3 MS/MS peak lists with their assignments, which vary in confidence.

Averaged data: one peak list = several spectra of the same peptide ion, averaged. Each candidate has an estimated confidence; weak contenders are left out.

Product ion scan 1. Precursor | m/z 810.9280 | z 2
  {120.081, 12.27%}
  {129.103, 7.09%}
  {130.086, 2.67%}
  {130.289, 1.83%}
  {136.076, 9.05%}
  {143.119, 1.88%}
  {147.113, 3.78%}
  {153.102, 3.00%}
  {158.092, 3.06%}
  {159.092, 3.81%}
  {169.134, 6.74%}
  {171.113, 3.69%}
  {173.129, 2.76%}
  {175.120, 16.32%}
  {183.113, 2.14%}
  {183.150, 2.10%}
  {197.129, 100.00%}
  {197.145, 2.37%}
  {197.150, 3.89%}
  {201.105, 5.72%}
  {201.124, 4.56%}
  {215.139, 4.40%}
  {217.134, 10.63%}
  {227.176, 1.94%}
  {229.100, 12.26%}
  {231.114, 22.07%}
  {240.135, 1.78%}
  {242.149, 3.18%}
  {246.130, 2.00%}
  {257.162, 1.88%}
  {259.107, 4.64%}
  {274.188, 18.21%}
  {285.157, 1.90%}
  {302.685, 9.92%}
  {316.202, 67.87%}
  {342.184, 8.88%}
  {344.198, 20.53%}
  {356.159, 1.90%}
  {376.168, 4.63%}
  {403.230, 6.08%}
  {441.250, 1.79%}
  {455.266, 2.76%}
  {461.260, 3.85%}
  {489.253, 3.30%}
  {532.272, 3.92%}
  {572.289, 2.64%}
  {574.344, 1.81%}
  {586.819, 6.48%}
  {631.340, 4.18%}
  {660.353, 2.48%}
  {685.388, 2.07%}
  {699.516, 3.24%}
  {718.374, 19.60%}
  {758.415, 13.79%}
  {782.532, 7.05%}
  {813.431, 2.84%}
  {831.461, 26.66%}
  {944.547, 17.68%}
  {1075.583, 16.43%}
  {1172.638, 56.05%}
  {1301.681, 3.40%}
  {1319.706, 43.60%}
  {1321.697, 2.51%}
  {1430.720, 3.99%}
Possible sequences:
  IM(+57.02)FPMIISVEEVR, favoured
  (+57.02)-IMFPMIISVEEVR, outside chance
The doubt is over which residue is modified.
Source protein: Phosphoenolpyruvate-protein phosphotransferase (ptsI, P08839)
What each peak is (first sequence): y10 1172.64; y11 1319.71; y7 831.46; y6 718.37; y2 274.19; y8 944.55; y9 1075.58; y1 175.12; F immonium 120.08; int(PMI) 342.18; y10++ 586.82; y3 403.23; int(FPM) 376.17; y5 631.34; y4 532.27; y11-H2O 1301.68; int(FPMI) 489.25; y1-NH3 158.09; int(PMII) 455.27; y11++ 660.35; y2-NH3 257.16

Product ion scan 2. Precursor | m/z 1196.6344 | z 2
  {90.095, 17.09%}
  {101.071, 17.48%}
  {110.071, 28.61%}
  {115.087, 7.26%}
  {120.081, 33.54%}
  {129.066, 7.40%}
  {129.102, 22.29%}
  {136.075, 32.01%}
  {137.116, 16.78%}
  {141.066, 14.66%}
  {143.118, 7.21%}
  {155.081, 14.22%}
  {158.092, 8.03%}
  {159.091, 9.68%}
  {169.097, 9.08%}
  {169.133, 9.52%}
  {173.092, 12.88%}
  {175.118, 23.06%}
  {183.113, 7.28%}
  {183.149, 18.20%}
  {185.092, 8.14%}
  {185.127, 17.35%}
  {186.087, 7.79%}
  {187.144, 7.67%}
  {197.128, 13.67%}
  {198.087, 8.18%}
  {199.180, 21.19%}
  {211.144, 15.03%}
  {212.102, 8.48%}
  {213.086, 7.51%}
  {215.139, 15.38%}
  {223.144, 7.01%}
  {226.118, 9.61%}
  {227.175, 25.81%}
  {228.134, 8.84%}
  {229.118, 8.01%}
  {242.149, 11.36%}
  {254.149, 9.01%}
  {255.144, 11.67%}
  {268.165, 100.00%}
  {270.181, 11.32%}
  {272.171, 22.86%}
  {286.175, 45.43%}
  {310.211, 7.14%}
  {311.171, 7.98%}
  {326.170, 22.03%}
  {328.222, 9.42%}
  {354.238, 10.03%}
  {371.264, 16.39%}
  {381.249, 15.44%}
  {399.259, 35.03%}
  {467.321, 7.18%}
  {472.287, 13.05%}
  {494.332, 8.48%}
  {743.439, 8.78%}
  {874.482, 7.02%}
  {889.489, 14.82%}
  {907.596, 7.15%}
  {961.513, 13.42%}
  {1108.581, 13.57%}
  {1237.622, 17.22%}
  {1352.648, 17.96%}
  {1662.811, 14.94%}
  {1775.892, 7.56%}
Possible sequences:
  ATLLLLGM(+57.02)GLDEFSMSAISIPR, secure
Cleavages seen: 12 of 21
Source protein: Phosphoenolpyruvate-protein phosphotransferase (ptsI, P08839)
What each peak is: b3-H2O 268.17; b3 286.18; b4 399.26; F immonium 120.08; int(LL) 227.18; y1 175.12; y2 272.17; int(LL-CO) 199.18; int(IP-CO) 183.15; y12 1352.65; int(AI) 185.13; y11 1237.62; a4 371.26; b4-H2O 381.25; int(TL) 215.14; int(IP) 211.14; b2-H2O 155.08; int(TL-H2O) 197.13; y10 1108.58; y9 961.51; y4 472.29; b2 173.09; y2-NH3 255.14; int(TLL) 328.22; y7 743.44; b5-H2O 494.33; y1-NH3 158.09; int(LD) 229.12; int(TL-CO) 187.14; int(TLL-H2O) 310.21; y8 874.48

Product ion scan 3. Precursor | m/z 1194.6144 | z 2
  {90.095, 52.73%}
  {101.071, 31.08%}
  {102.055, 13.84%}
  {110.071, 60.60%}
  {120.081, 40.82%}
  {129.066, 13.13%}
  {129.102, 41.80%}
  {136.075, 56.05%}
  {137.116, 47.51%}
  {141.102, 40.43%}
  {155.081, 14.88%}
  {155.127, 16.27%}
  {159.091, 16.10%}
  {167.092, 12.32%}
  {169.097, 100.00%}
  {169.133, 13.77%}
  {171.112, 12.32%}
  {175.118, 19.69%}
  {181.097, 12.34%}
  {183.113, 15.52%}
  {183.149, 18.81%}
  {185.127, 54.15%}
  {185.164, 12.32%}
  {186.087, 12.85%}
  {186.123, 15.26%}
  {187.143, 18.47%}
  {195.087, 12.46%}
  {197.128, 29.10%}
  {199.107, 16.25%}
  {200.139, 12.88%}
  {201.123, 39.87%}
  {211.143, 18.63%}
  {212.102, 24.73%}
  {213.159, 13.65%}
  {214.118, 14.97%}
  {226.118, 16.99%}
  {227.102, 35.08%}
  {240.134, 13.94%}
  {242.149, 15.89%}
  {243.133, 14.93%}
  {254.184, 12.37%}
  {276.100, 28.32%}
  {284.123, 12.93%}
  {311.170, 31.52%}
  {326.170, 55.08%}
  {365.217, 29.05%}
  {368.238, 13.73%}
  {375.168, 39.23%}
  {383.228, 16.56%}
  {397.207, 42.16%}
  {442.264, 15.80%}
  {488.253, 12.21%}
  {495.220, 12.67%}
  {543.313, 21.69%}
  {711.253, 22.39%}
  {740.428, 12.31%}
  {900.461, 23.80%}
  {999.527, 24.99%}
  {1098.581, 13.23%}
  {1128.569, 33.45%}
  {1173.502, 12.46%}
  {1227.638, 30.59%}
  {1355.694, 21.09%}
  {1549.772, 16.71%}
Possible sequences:
  DLPAITLDGHQVEVC(+57.02)ANIGTVR(+10.01), secure
Cleavages seen: 11 of 21
Source protein: Phosphoenolpyruvate-protein phosphotransferase (ptsI, P08839)
What each peak is: H immonium 110.07; b3 326.17; y1 185.13; b4 397.21; a2 201.12; y10 1128.57; Q immonium 101.07; y11 1227.64; y9 999.53; y8 900.46; y12 1355.69; y14 1549.77; int(PAIT) 383.23; y4 442.26; E immonium 102.06; y7 740.43

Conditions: Taxon: Escherichia coli. Fragmentation technique: HCD.